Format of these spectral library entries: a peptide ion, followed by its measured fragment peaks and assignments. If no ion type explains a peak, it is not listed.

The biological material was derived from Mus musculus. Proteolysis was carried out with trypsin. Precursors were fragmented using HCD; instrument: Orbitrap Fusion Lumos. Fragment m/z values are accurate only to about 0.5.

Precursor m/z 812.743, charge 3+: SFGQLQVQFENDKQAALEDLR
175.14 22 y1
207.14 100 a2
235.13 46 b2
288.26 80 y2
403.32 16 y3
420.21 15 b4
716.47 30 y6
717.41 15 y6 M+1
775.04 28 y13^2
787.47 22 y7
838.78 27 y14^2
888.55 49 b8 or y15^2
915.56 30 y8
952.59 34 y16^2
1008.96 36 y17^2
1101.67 33 y19^2
Confidence: 99%

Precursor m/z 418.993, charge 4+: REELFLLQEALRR
120.19 53 immonium F
157.07 15 y1-H2O
175.12 42 y1
286.15 18 b2
387.02 69 y6^2
398.26 9 b3-NH3
415.23 84 b3
416.25 17 b3 M+1
443.43 98 y7^2
498.30 11 y4-NH3
500.08 100 y8^2
528.28 54 b4
529.29 17 b4 M+1
573.54 22 y9^2
627.39 15 y5-NH3
647.33 23 a5
675.31 32 b5
676.32 15 b5 M+1
755.40 14 y6-NH3
756.40 7 y6-NH3 M+1
Confidence: 99%